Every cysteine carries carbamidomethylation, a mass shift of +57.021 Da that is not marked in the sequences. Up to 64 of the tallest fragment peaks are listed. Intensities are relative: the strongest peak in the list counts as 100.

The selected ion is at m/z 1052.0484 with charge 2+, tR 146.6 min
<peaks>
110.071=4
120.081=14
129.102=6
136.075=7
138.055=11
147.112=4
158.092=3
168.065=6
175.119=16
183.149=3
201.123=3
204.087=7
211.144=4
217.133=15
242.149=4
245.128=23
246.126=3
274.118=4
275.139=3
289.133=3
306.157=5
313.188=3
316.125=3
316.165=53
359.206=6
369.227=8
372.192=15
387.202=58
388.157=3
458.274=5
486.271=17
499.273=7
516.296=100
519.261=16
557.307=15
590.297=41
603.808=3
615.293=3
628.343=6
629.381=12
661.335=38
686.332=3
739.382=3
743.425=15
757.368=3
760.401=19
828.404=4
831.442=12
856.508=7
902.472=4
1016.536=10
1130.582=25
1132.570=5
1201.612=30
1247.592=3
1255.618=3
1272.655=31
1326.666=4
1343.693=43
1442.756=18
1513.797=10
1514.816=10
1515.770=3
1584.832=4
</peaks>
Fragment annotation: 175.119 -> y1; 306.157 -> y2; 516.296 -> y4; 629.381 -> y5; 743.425 -> y6; 856.508 -> y7; 1016.536 -> y8; 1130.582 -> y9; 1201.612 -> y10; 1272.655 -> y11; 1343.693 -> y12; 1442.756 -> y13; 1513.797 -> y14; 1584.832 -> y15; 275.139 -> b2; 372.192 -> b3; 519.261 -> b4; 590.297 -> b5; 661.335 -> b6; 760.401 -> b7; 831.442 -> b8; 902.472 -> b9; 1247.592 -> b12; 158.092 -> y1-NH3; 289.133 -> y2-NH3; 499.273 -> y4-NH3; 1255.618 -> y11-NH3; 1326.666 -> y12-NH3; 183.149 -> int(IP-CO); 211.144 -> int(IP); 217.133 -> int(PF-CO); 242.149 -> int(AAV); 245.128 -> int(PF); 313.188 -> int(AAVA); 316.165 -> int(PFA); 387.202 -> int(PFAA); 486.271 -> int(PFAAV); 557.307 -> int(PFAAVA); 120.081 -> immonium F
Best hit: [Formyl]-FVPFAAVAAANCINIPLMR
Conf.: 0.90
Alternatives: none found
Chemical formula: C96H151N25O24S2
Calculated mass: 2102.0805 Da
Mass error: +0.8 ppm
Share of listed intensity explained: 85%
Cleavages seen: 16 of 18
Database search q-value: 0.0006

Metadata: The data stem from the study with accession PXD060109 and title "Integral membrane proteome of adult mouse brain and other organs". The sample was sourced from Mus musculus. Recorded for this sample: genotype: wild type; material: kidney; extract: integral membrane fraction (carbonate-extracted); time: adult. Digested with trypsin.